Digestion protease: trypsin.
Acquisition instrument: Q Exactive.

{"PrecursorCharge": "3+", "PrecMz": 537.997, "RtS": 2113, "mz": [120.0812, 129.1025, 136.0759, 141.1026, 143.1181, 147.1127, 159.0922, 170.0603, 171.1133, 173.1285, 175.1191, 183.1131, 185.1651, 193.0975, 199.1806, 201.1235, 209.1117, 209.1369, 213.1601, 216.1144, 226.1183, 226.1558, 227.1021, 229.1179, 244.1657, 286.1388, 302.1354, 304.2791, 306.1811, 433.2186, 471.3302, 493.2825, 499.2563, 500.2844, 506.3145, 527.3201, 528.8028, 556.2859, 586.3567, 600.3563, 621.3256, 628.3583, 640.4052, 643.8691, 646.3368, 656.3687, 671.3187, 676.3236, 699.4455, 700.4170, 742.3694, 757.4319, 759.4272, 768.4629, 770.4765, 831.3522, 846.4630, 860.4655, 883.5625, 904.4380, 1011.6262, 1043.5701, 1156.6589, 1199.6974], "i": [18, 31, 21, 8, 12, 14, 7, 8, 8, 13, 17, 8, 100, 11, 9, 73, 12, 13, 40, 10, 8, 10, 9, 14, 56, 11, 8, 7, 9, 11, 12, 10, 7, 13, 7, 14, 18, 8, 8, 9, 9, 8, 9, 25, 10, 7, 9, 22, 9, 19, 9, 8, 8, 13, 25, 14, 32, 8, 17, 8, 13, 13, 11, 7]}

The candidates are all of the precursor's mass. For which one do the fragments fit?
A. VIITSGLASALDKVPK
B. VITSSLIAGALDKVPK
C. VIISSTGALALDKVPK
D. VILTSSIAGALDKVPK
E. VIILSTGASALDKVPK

Candidate C, VIISSTGALALDKVPK.

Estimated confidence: high, 99%
Fragment assignments: 185.1651 is a(2); 244.1657 is y(2); 213.1601 is b(2); 129.1025 is y(1)-H2O; 770.4765 is y(7); 643.8691 is y(13)^2+; 700.4170 is y(14)^2+; 883.5625 is y(8); 147.1127 is y(1); 1011.6262 is y(10); 471.3302 is y(4); 226.1558 is y(2)-H2O; 699.4455 is y(6); 600.3563 is y(12)^2+; 586.3567 is y(5); 1199.6974 is y(12); 506.3145 is y(10)^2+